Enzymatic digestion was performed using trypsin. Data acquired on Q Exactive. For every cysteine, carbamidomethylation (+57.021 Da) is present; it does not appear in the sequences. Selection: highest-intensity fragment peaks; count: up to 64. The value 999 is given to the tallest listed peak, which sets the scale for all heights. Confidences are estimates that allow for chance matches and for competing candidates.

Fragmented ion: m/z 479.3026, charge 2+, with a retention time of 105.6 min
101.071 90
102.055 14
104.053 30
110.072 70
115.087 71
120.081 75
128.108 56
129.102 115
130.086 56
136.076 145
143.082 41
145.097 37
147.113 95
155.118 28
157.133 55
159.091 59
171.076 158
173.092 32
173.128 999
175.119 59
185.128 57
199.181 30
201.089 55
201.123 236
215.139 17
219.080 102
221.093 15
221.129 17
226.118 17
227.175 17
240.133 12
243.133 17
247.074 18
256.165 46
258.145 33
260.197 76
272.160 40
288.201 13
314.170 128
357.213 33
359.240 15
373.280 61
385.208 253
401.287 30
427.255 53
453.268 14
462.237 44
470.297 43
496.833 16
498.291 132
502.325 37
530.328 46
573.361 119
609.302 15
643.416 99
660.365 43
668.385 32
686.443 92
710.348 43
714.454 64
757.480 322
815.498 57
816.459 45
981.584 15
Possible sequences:
#1 TVAIAEIIK, probability 99%
Formula: C44H80N10O13
Monoisotopic mass: 956.5906 Da
Precursor error: +0.0 ppm
Intensity explained: 60%
Backbone bonds with an ion: 7 of 8
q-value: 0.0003
Observed mass: 956.591 Da
Fragment ions: imm. E at 102.06, y1-H2O+ at 129.10, y1-NH3+ at 130.09, y1+ at 147.11, internal AI-CO at 157.13, a2+ at 173.13, internal AI at 185.13, internal II-CO at 199.18, b2+ at 201.12, internal EI-CO at 215.14, internal II at 227.18, internal EI at 243.13, internal AIA at 256.17, y2+ at 260.20, b3+ at 272.16, internal IAE at 314.17, y3+ at 373.28, internal AIAE at 385.21, internal IAEI at 427.26, prec-H2O++ at 470.30, y4+ at 502.33, y5+ at 573.36, y6+ at 686.44, y7+ at 757.48